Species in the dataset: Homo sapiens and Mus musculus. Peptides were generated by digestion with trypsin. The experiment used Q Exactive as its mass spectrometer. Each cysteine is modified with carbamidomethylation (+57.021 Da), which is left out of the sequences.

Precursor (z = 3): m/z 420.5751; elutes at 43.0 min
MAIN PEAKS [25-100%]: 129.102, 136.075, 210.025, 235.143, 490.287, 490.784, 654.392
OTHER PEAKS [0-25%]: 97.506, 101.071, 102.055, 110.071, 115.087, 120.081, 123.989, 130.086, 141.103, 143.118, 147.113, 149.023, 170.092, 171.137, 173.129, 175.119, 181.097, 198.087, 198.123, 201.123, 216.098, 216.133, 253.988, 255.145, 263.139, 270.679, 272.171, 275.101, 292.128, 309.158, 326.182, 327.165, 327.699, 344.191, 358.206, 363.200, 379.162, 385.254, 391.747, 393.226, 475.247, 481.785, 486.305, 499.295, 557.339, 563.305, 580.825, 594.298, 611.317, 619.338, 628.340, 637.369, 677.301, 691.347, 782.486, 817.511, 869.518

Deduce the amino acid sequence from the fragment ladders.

The neutral mass of the precursor (m/z 420.5751, 3+) is 1258.703 Da.

y ladder (C-terminus first), start = water + proton (19.018):
y1 175.119: +156.101 = R
y2 272.171: +97.052 = P
y3 385.254: +113.083 = L/I
y4 486.305: +101.051 = T
y5 557.339: +71.034 = A
y6 654.392: +97.053 = P
y7 782.486: +128.094 = K
y8 869.518: +87.032 = S
Difference between MH+ and the last y ion: 390.19 = a gap, left open

Partial sequence: <390.19>SKPATLPR. Leu and Ile weigh the same, so both are written L.

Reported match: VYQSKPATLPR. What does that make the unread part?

VYQ weighs 390.190, for the gap of 390.19.
The whole peptide comes to 1258.703 Da, against 1258.703 measured.

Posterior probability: 0.99
Annotated peaks: 101.071 (Imm-Q), 136.075 (Imm-Y), 175.119 (y1), 198.087 (internal-QS-H2O), 198.123 (internal-SK-H2O), 216.098 (internal-QS), 216.133 (internal-SK), 235.143 (a2), 255.145 (y2-NH3), 263.139 (b2), 272.171 (y2), 292.128 (internal-YQ), 326.182 (internal-QSK-H2O), 327.699 (y6²⁺), 344.191 (internal-QSK), 363.200 (a3), 379.162 (internal-YQS), 385.254 (y3), 391.747 (y7²⁺), 486.305 (y4), 490.287 (y9-H2O²⁺), 490.784 (y9-NH3²⁺), 499.295 (y9²⁺), 557.339 (y5), 580.825 (y10²⁺), 637.369 (y6-NH3), 654.392 (y6), 782.486 (y7), 869.518 (y8)